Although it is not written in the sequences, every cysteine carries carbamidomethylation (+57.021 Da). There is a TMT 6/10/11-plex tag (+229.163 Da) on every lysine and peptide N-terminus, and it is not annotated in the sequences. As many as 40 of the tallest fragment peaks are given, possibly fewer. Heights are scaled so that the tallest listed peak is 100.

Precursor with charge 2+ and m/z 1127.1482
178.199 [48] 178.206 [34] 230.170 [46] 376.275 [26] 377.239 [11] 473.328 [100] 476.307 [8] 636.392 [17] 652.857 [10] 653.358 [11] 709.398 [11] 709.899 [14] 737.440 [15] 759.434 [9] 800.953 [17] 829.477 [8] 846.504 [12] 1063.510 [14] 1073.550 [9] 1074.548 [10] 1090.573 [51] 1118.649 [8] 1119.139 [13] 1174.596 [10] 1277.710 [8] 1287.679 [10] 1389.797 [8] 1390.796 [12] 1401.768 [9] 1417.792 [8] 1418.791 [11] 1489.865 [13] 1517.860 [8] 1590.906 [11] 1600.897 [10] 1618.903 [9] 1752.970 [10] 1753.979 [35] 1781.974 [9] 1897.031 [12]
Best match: FVVRDEDTIIVTYPK
Certainty: 0.99
Theoretical neutral mass: 2252.2822 Da | Mass error: -0.2 ppm | Bond coverage: 10 of 14 | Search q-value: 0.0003 | Organism: Mus musculus | Measured neutral mass: 2252.282 Da | Order not fixed by the main ion series: V3-D5, E6-D7, T8-I9
Fragment annotation: 230.17 (whole tag) | 376.28 (y(1)) | 377.24 (b(1)) | 473.33 (y(2)) | 476.31 (b(2)) | 636.39 (y(3)) | 652.86 (b(9)²⁺) | 653.36 (b(9)²⁺ 13C) | 709.40 (b(10)²⁺) | 709.90 (b(10)²⁺ 13C) | 737.44 (y(4)) | 829.48 (b(5)-NH3) | 846.50 (b(5)) | 1073.55 (b(7)-NH3) | 1074.55 (b(7)-NH3 13C) | 1090.57 (b(7)) | 1174.60 (b(8)-NH3) | 1287.68 (b(9)-NH3) | 1389.80 (a(10)) | 1390.80 (a(10) 13C) | 1417.79 (b(10)) | 1418.79 (b(10) 13C)

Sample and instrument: Material from Mus musculus was analysed. Experimental condition: run type: fraction series; material: liver; genotype: Hlcs floxed; time: 24 h fasted; tmt mix: eGFP-injected control and iCre-injected Hlcs liver knockout; fraction: 8. Proteolysis was carried out with trypsin. Acquired on Orbitrap Fusion Lumos with HCD.